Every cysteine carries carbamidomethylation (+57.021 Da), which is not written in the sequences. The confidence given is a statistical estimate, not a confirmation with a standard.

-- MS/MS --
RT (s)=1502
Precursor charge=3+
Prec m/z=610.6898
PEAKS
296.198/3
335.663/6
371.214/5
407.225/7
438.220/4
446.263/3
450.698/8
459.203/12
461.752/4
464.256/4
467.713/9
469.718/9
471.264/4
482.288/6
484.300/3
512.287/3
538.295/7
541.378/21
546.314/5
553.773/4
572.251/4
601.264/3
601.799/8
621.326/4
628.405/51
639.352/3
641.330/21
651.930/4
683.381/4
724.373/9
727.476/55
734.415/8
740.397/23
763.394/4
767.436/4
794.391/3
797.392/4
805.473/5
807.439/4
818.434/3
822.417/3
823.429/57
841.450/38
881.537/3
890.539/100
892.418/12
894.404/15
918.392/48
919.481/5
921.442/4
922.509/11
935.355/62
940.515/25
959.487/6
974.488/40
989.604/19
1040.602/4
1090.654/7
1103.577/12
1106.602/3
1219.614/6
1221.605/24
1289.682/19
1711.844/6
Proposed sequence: TGKPQEVTVYVSPVVVK [secure, 99%]
Modifications: none; Elemental formula: C84H140N20O25; Calculated monoisotopic mass: 1829.0299 Da; Precursor error: +9.7 ppm; Matched intensity: 53%; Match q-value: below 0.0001; Precursor neutral mass: 1829.048 Da
Explained peaks:
- int. PVV, 296.20
- b9-H2O²⁺, 461.75
- b5, 512.29
- y5, 541.38
- y6, 628.41
- b6, 641.33
- y7, 727.48
- b7, 740.40
- b8-H2O, 823.43
- b8, 841.45
- y8, 890.54
- b9-H2O, 922.51
- b9, 940.52
- y9, 989.60
- y10, 1090.65
- b10, 1103.58
- b12, 1289.68

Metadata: Species of origin: Phytophthora nicotianae. Flagella and cell bodies separated, membrane proteins enriched (Mem-PER kit), SDS-PAGE gel bands trypsin-digested, C18 desalted; nanoElute C18 Aurora column, timsTOF Pro, positive DDA-PASEF, PEAKS label-free quantification. Digestion of the proteins employed trypsin. The measurements were made on timsTOF Pro.